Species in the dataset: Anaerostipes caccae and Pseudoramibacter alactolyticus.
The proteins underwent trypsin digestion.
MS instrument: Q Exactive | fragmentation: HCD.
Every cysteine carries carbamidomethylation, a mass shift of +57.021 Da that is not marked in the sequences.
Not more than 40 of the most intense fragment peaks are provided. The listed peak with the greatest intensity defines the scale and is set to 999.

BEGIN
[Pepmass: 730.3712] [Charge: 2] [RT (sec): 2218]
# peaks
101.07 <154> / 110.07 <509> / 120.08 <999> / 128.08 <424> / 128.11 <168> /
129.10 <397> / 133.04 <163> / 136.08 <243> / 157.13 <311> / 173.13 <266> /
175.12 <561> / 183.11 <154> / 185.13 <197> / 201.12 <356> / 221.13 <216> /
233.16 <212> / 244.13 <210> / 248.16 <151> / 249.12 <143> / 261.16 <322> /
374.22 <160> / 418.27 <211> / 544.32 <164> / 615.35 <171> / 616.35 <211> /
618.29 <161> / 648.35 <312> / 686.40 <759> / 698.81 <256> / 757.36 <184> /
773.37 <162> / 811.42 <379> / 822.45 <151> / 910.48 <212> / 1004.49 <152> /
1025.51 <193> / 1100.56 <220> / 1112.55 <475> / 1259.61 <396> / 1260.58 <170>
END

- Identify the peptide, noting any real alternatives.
  VTFSDVYTEGITK, probability 99%

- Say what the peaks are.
  248.16 y2
418.27 y4
648.35 y6
811.42 y7
910.48 y8
1025.51 y9
1112.55 y10
1259.61 y11
201.12 b2
129.10 y1-H2O
183.11 b2-H2O
173.13 a2
120.08 Imm-F
136.08 Imm-Y

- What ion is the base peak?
  The peak at m/z 120.08 is Imm-F: the immonium ion of phenylalanine.